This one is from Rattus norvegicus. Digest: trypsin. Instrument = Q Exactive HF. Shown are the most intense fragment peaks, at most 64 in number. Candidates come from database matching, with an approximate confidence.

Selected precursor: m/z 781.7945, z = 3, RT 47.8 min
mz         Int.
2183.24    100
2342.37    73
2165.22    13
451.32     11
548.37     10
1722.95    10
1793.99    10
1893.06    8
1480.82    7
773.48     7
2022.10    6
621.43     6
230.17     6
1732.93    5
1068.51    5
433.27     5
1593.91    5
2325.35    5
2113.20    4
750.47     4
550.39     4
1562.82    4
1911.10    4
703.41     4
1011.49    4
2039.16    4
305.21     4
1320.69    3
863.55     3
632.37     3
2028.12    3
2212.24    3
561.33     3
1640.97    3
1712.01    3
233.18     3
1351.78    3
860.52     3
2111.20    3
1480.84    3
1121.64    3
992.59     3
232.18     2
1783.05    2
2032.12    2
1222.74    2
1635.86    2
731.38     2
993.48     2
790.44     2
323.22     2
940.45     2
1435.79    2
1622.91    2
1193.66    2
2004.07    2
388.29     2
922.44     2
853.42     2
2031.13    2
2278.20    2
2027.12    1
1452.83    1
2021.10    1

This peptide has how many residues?
The peptide is 13 residues long.

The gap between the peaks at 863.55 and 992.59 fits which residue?
A gap of 129.04 fits glutamate (E), residue mass 129.04.

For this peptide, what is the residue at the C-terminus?
K (lysine).

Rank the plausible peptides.
[TMTpro]-QQAASK[TMTpro]EELEAVK[TMTpro] (confidence 0.99)

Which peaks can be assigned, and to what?
y1 +K[TMTpro] 451.32
y2 +V 550.39
y3 +A 621.43
y4 +E 750.47
y5 +L 863.55
y6 +E 992.59
y7 +E 1121.64
y9 +SK[TMTpro] 1640.97
y10 +A 1712.01
y11 +A 1783.05
y12 +Q 1911.10
b1 +[TMTpro]-Q 433.27
b2 +Q 561.33
b3 +A 632.37
b4 +A 703.41
b5 +S 790.44
b6 +K[TMTpro] 1222.74
b7 +E 1351.78
b8 +E 1480.82
b9 +L 1593.91
b10 +E 1722.95
b11 +A 1793.99
b12 +V 1893.06
a8 1452.83
tag ion 305.21